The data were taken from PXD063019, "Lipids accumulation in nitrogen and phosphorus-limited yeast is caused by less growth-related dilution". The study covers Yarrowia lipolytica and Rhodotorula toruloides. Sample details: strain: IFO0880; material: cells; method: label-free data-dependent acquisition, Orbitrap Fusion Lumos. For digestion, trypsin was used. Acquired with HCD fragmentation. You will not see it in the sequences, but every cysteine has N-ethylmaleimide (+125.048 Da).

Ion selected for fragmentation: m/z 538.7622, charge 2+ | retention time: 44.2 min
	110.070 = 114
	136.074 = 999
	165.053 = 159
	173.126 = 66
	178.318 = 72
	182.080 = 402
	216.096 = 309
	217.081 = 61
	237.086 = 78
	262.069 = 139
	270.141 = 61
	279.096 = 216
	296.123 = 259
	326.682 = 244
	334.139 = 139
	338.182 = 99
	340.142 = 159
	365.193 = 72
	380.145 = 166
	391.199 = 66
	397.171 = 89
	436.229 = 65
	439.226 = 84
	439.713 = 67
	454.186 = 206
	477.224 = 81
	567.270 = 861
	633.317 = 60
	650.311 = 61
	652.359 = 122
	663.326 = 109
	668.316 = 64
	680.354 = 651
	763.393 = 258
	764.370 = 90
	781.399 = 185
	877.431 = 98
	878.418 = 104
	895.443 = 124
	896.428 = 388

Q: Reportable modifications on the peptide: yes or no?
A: No.

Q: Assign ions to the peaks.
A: 182.080: y1+, 296.123: y2+, 397.171: y3+, 340.142: b3+, 454.186: b4+, 567.270: b5+, 680.354: b6+, 781.399: b7+, 895.443: b8+, 279.096: y2-NH3+, 380.145: y3-NH3+, 663.326: b6-NH3+, 763.393: b7-H2O+, 764.370: b7-NH3+, 877.431: b8-H2O+, 878.418: b8-NH3+, 439.713: b8-NH3++, 652.359: a6+, 216.096: internal TN, 365.193: internal HNL, 436.229: internal AHNL, 110.070: immonium H, 136.074: immonium Y

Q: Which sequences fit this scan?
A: MAHNLITNY 0.99

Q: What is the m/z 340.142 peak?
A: Peak at m/z 340.142, assigned b3+: the first 3 residues (MAH), charge 1+.

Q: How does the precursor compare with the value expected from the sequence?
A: Using the theoretical m/z of 538.7633, one obtains an error of -2.1 ppm.

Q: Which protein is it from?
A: histone deacetylase (Rt10032_c07g3170, A0A511KFJ5, Rhodotorula toruloides), residues 48 to 56; number of other genes with the same peptide: 3.

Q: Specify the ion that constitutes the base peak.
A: Ion immonium Y is the peak at m/z 136.074: the immonium ion of tyrosine.